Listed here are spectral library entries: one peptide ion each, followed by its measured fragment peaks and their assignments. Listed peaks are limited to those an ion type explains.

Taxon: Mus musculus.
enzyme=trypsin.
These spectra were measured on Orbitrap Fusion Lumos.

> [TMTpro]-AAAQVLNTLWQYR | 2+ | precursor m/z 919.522
101.071|26 [immonium Q]
136.076|49 [immonium Y]
158.093|15 [y1-17]
159.092|49 [immonium W]
175.120|84 [y1]
271.141|12 [int AAQ]
299.171|14 [int AQV]
305.215|61 [intact tag]
311.173|12 [int LNT-18]
321.160|11 [y2-17]
329.182|23 [int LNT]
338.184|11 [y2]
348.260|42 [a1]
370.207|14 [int AAQV]
376.253|100 [b1]
419.298|21 [a2]
447.289|52 [b2]
466.239|18 [y3]
518.328|52 [b3]
646.386|96 [b4]
652.322|30 [y4]
745.459|58 [b5]
765.409|30 [y5]
858.539|29 [b6]
866.454|21 [y6]
972.576|22 [b7]
980.490|29 [y7]
1073.615|15 [b8]
1093.580|33 [y8]
1192.648|31 [y9]
1320.717|37 [y10]
1391.763|21 [y11]
1462.792|40 [y12]
Match confidence: firm, 99%

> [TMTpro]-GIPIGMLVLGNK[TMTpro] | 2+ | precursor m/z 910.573
104.053|16 [immonium M]
305.216|44 [intact tag]
362.237|100 [b1]
399.208|17 [int PIGM]
447.327|70 [a2]
451.325|54 [y1]
475.322|97 [b2]
512.293|20 [int PIGML]
611.363|22 [int PIGMLV]
622.389|50 [y3]
685.464|26 [b4]
735.474|39 [y4]
742.484|28 [b5]
873.528|28 [b6]
986.612|22 [b7]
1085.691|21 [b8]
1345.805|20 [y10]
Match confidence: firm, 99%

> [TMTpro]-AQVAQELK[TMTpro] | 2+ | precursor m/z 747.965
305.216|92 [intact tag]
376.255|85 [b1]
451.324|100 [y1]
504.312|80 [b2]
564.406|40 [y2]
603.382|83 [b3]
674.417|83 [b4]
693.449|64 [y3]
802.473|40 [b5]
931.521|68 [b6]
1119.670|44 [y7]
Match confidence: firm, 99%

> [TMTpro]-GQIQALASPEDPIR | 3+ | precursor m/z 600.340
101.072|20 [immonium Q]
102.055|3 [immonium E]
157.135|6 [int AL-28]
158.094|6 [y1-17]
175.119|24 [y1]
185.129|4 [int AL]
242.151|7 [int QI]
271.180|4 [y2-17]
305.216|12 [intact tag]
342.130|9 [int PED]
362.238|11 [b1]
363.696|4 [y6^2]
368.232|10 [y3-17]
385.258|67 [y3]
462.300|9 [a2]
490.296|100 [b2]
500.285|6 [y4]
575.385|8 [a3]
586.360|4 [b3-17]
603.382|36 [b3]
629.324|5 [y5]
703.442|5 [a4]
726.381|11 [y6]
731.437|23 [b4]
802.479|21 [b5]
813.405|15 [y7]
884.450|16 [y8]
997.528|6 [y9]
1068.574|5 [y10]
Match confidence: firm, 99%